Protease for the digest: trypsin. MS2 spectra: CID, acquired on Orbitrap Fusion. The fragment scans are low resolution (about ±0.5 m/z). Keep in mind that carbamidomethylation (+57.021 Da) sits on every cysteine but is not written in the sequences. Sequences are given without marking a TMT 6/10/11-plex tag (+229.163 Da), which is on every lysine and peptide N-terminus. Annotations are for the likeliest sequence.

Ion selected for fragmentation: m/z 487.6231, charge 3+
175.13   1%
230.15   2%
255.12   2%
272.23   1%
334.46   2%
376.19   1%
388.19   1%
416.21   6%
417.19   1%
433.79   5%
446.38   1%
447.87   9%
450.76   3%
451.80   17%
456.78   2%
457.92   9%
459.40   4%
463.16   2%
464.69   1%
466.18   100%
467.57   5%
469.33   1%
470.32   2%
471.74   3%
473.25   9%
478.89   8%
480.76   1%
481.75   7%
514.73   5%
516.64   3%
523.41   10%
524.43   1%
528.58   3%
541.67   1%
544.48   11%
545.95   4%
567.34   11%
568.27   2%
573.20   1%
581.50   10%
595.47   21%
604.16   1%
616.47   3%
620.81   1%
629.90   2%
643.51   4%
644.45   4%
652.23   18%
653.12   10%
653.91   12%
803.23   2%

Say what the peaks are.
567.34 (y5+) | 459.40 (y8++) | 523.41 (y9++) | 416.21 (b2+) | 544.48 (b3+) | 447.87 (b6++) | 545.95 (b8++) | 595.47 (b9++) | 255.12 (y2-NH3+) | 481.75 (precursor-H2O+++) | 417.19 (b2+ isotope) | 568.27 (y5+ isotope)

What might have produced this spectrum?
GEQPPRPVVPR
Conf.: 0.99
Not ruled out: nothing close

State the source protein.
Zinc finger protein 48 (ZNF48, Q96MX3), residues 244 to 254.

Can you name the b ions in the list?
b2, b3, b6, b8 and b9.

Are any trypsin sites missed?
Zero missed sites.